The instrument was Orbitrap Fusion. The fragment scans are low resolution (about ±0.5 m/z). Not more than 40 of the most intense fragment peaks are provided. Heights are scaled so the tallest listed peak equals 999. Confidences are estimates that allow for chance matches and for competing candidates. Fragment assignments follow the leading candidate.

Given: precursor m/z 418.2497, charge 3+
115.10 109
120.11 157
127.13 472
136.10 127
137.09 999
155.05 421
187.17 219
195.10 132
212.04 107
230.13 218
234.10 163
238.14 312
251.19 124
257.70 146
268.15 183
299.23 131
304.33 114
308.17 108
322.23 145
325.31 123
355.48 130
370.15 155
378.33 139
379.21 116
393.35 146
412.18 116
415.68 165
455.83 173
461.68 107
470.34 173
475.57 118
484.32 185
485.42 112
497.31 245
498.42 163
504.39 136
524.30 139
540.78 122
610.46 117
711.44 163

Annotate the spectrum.
mz,ion
268.15,y2+ +IK[+8.0142]
497.31,y4+ +TQ
610.46,y5+ +L
711.44,y6+ +T
322.23,b6++
251.19,y2-NH3+
127.13,a2+
137.09,y1-H2O+ or b2-H2O+
155.05,b2+ or y1+
540.78,b10-H2O++ or y9-H2O++

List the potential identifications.
GPNK[+8.0142]HTLTQIK[+8.0142], firm

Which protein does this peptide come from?
T-complex protein 1 subunit zeta (CCT6A, P40227), residues 378 to 388.

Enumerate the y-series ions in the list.
y2, y4, y5 and y6.

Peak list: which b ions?
b6.

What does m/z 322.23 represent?
The identity of the m/z 322.23 peak is b6++: the first 6 residues (GPNKHT), charge 2+.